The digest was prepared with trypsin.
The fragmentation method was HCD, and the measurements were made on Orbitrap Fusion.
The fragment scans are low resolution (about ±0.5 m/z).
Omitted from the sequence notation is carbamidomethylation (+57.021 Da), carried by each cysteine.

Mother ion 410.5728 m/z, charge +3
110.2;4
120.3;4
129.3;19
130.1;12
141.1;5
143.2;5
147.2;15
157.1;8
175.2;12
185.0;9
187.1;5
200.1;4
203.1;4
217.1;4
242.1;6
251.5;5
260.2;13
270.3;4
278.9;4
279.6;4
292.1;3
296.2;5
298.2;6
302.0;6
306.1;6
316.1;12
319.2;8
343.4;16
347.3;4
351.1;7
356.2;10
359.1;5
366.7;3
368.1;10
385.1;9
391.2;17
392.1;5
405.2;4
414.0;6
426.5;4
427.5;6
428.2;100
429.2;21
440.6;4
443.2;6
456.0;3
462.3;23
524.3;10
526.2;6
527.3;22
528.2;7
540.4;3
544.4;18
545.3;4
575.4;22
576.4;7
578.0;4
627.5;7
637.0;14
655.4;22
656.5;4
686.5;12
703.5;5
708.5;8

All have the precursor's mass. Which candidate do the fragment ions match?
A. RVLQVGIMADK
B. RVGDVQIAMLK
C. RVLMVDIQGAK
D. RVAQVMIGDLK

Answer: B

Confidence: very strong
Matched peaks:
y1	147.2
b3++	157.1
y2	260.2
b3-NH3	296.2
b7++	385.1
y3	391.2
y3 13C	392.1
b4	428.2
b4 13C	429.2
y4	462.3
b5	527.3
b5 13C	528.2
y5	575.4
y5 13C	576.4
b6	655.4
b6 13C	656.5
y6	703.5